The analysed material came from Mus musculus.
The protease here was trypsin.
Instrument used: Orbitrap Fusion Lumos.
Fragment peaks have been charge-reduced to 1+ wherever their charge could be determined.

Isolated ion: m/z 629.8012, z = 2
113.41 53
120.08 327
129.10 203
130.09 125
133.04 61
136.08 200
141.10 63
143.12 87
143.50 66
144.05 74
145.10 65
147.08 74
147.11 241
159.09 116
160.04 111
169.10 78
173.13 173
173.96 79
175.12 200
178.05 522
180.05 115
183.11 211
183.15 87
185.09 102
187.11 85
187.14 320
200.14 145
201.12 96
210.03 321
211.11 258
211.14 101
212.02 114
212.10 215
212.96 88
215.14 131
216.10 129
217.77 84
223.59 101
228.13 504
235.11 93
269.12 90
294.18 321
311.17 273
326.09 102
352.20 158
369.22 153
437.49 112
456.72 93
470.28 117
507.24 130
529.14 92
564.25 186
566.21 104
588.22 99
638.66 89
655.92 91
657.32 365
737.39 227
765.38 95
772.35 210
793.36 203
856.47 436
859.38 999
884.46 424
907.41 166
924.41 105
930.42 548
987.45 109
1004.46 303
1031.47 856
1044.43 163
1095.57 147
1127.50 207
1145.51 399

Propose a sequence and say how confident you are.
- INTASDSFEFK: confident

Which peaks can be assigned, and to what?
147.11 y1, 294.18 y2, 657.32 y5, 772.35 y6, 859.38 y7, 930.42 y8, 1031.47 y9, 1145.51 y10, 228.13 b2, 129.10 y1-H2O, 130.09 y1-NH3, 1127.50 y10-H2O, 564.25 y10-H2O++, 211.11 b2-NH3, 311.17 b3-H2O, 200.14 a2, 216.10 int NT, 235.11 int SF, 120.08 F immonium

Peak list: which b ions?
b2.